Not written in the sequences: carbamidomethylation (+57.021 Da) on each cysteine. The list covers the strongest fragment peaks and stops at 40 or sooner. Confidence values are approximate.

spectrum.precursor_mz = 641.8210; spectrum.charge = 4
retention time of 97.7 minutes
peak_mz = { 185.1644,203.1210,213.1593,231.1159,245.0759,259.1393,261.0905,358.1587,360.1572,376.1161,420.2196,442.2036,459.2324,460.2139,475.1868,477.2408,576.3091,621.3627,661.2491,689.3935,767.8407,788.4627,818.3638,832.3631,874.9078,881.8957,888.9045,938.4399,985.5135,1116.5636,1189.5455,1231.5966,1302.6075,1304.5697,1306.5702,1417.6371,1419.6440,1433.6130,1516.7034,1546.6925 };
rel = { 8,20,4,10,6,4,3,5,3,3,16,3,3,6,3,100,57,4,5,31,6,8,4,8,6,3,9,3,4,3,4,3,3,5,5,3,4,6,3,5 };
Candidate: VMEDADMKKEEIDEIVLVGGSTR
Conf.: almost certain, 99%
Elemental formula: C107H182N28O40S2
Calculated mass: 2563.2510 Da
Backbone bonds with an ion: 13 of 22
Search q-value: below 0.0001
Observed mass: 2563.255 Da
Order taken from the database: V1-M2, A5-D6, M7-E11, G20-R23
Fragment assignments: 185.1644 -> internal IV-CO; 203.1210 -> a2; 213.1593 -> internal IV; 231.1159 -> b2; 245.0759 -> internal ED; 259.1393 -> y2-NH3; 261.0905 -> internal ME; 358.1587 -> internal EID; 360.1572 -> b3; 376.1161 -> internal MED; 420.2196 -> y4; 459.2324 -> y5-H2O; 460.2139 -> y5-NH3; 475.1868 -> b4; 477.2408 -> y5; 576.3091 -> y6; 661.2491 -> b6; 689.3935 -> y7; 767.8407 -> b13++; 788.4627 -> y8; 832.3631 -> b14++; 888.9045 -> b15++; 938.4399 -> b16++; 1306.5702 -> b11; 1419.6440 -> b12

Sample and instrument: The sample material stems from Mytilus edulis. Sample details: material: digestive gland mitochondria; extract: phosphoprotein enrichment; treatment: hypoxia-reoxygenation (10 min anoxia, 15 min reoxygenation). Digest: trypsin. For these measurements the instrument was Q Exactive.